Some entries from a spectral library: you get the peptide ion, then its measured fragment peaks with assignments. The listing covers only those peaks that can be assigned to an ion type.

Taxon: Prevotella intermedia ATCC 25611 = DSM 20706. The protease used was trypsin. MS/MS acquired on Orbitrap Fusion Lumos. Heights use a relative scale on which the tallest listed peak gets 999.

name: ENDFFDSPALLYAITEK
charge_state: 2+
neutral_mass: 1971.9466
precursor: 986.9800
mz: [1467.781, 1321.713, 1320.706, 1205.676, 1118.641, 837.466, 724.388, 652.347, 629.365, 561.326, 490.289, 377.204, 359.119, 341.109, 263.102, 235.108, 226.082, 147.112, 136.076, 120.080]
intensity: [222, 405, 361, 238, 556, 215, 611, 192, 223, 359, 274, 443, 555, 999, 204, 190, 455, 140, 117, 656]
ion: ["y13", "y12 isotope", "y12", "y11", "y10", "y7", "y6", "y12-NH3++", "internal-PALLYA", "y5", "y4", "y3", "b3", "b3-H2O", "internal-DF", "internal-YA", "b2-H2O", "y1", "Y immonium", "F immonium"]
Certainty: very high

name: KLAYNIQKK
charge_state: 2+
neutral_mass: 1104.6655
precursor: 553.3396
mz: [977.584, 959.569, 864.499, 831.476, 793.462, 703.421, 630.398, 590.339, 545.331, 544.833, 516.355, 462.238, 403.269, 386.242, 385.258, 349.153, 313.224, 295.214, 275.210, 257.198, 242.188, 225.161, 224.176, 214.192, 147.114, 136.076, 130.087, 129.103, 101.108, 86.097, 84.081]
intensity: [225, 46, 393, 54, 100, 50, 83, 25, 63, 48, 29, 56, 57, 44, 37, 63, 39, 26, 120, 32, 50, 32, 30, 30, 178, 31, 78, 999, 95, 82, 474]
ion: ["y8", "b8", "y7", "b7", "y6", "b6", "y5", "b5", "precursor-NH3++ isotope", "precursor-NH3++", "y4", "internal-LAYN", "y3", "y3-NH3", "y3-H2O", "internal-AYN", "b3", "b3-H2O", "y2", "y2-H2O", "b2", "b2-NH3", "b2-H2O", "a2", "y1", "Y immonium", "y1-NH3", "y1-H2O", "a1", "L/I immonium", "K-NH3 immonium"]
Certainty: very high

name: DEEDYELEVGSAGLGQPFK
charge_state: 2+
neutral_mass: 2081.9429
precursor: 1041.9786
mz: [1709.842, 1594.816, 1431.746, 1302.704, 1189.620, 1171.610, 1060.578, 1023.379, 1005.363, 961.509, 904.487, 894.335, 876.327, 817.456, 781.252, 763.239, 746.419, 689.397, 652.211, 634.197, 624.214, 576.314, 537.183, 521.224, 502.266, 501.281, 489.146, 471.136, 408.140, 391.234, 390.130, 374.119, 373.224, 356.109, 294.181, 293.113, 279.097, 251.102, 245.128, 245.077, 243.134, 227.065, 217.133, 217.082, 147.113, 136.075, 129.102]
intensity: [40, 38, 172, 349, 446, 57, 500, 88, 37, 999, 164, 112, 42, 201, 201, 115, 293, 93, 156, 43, 90, 288, 81, 61, 114, 64, 309, 115, 201, 776, 56, 271, 52, 92, 80, 153, 96, 86, 98, 486, 67, 44, 58, 178, 111, 175, 41]
ion: ["y16", "y15", "y14", "y13", "y12", "y12-H2O", "y11", "b8", "b8-H2O", "y10", "y9", "b7", "b7-H2O", "y8", "b6", "b6-H2O", "y7", "y6", "b5", "b5-H2O", "a5", "y5", "internal-EEDY", "internal-DYEL", "y4-NH3", "y4-H2O", "b4", "b4-H2O", "internal-EDY", "y3", "internal-EDY-H2O", "b3", "y3-H2O", "b3-H2O", "y2", "internal-YE", "internal-DY", "internal-DY-CO", "internal-PF", "b2", "internal-EL", "b2-H2O", "internal-PF-CO", "a2", "y1", "Y immonium", "y1-H2O"]
Certainty: very high